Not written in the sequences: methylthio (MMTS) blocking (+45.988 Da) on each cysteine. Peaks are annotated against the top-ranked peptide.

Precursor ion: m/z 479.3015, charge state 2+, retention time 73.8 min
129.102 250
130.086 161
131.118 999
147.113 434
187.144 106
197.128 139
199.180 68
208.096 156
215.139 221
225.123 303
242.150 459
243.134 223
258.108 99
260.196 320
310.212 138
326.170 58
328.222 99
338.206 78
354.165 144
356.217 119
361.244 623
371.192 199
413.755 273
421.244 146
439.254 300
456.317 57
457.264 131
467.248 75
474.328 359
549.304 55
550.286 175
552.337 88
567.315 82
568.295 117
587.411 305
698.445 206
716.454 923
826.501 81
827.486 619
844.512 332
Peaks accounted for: 147.113 -> y1 +K, 260.196 -> y2 +L, 361.244 -> y3 +T, 474.328 -> y4 +L, 587.411 -> y5 +L, 716.454 -> y6 +E, 844.512 -> y7 +Q, 242.150 -> b2 +LQ, 371.192 -> b3 +E, 129.102 -> y1-H2O, 130.086 -> y1-NH3, 456.317 -> y4-H2O, 698.445 -> y6-H2O, 826.501 -> y7-H2O, 827.486 -> y7-NH3, 413.755 -> y7-H2O 2+, 225.123 -> b2-NH3, 354.165 -> b3-NH3, 467.248 -> b4-NH3, 187.144 -> int LT-CO, 197.128 -> int LT-H2O, 215.139 -> int LT, 243.134 -> int EL, 258.108 -> int QE, 310.212 -> int LLT-H2O, 328.222 -> int LLT, 338.206 -> int ELL-H2O, 356.217 -> int ELL, 457.264 -> int ELLT
Best hit: LQELLTLK
Match probability: 99%
Calculated mass: 956.5906 Da | Cleavages seen: 7 of 7 | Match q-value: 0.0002 | Residues whose order the peaks leave open: none

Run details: The sample is from Marchantia polymorpha. Enzymatic digestion was performed using trypsin. Recorded with HCD fragmentation (instrument: Orbitrap Exploris 480).